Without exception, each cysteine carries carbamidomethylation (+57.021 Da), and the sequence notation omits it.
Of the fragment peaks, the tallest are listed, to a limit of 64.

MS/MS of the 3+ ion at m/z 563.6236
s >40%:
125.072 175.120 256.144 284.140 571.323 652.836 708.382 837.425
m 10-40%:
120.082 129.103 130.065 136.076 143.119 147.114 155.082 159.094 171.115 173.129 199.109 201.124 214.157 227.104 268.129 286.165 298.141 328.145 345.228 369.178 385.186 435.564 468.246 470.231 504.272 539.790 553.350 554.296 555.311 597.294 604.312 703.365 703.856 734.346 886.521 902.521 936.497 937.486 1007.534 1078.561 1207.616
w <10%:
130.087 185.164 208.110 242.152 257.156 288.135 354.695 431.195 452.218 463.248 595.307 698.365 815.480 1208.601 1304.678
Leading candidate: PWTPEAAVEHPEAVR (firm, 99%)
PTMs: none; Molecular formula: C76H113N21O23; Explained intensity: 66%; Bonds covered: 11 of 14; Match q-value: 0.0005; From protein: Betaine--homocysteine S-methyltransferase 1 (BHMT, Q93088); Precursor neutral mass: 1687.849 Da; Residues the ladder does not order: P1-W2, P11-E12, A13-V14
Peak labels:
143.119: int AV-CO
159.094: Imm-W
171.115: int AV
175.120: y1+
199.109: int TP
227.104: int PE
242.152: int AAV
256.144: a2+
284.140: b2+
286.165: y5++
288.135: int WT
298.141: int PEA
345.228: y3+
354.695: y6++
369.178: int PEAA
385.186: b3+
435.564: y12+++
468.246: int PEAAV
504.272: y9++
539.790: y10++
554.296: y5-NH3+
571.323: y5+
595.307: y11-H2O++
597.294: int PEAAVE
604.312: y11++
652.836: y12++
703.365: y13++
708.382: y6+
837.425: y7+
936.497: y8+
1007.534: y9+
1078.561: y10+
1207.616: y11+
1304.678: y12+

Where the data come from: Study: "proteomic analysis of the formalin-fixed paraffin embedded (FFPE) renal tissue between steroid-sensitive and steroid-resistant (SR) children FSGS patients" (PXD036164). The biological material was derived from Homo sapiens. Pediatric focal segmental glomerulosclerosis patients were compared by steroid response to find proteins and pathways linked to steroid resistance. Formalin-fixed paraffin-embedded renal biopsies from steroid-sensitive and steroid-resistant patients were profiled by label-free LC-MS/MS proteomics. FFPE sections deparaffinized (xylene, ethanol series), lysed/reduced/alkylated at 99°C, trypsin digested, C18 desalted; EASY-nLC 1200 C18 75 min gradient on Q Exactive HF-X, DDA, HCD. Experimental condition: material: kidney biopsy, formalin-fixed paraffin-embedded; clinical group: focal segmental glomerulosclerosis (children). Proteins were cut into peptides with trypsin. Fragmentation mode: HCD.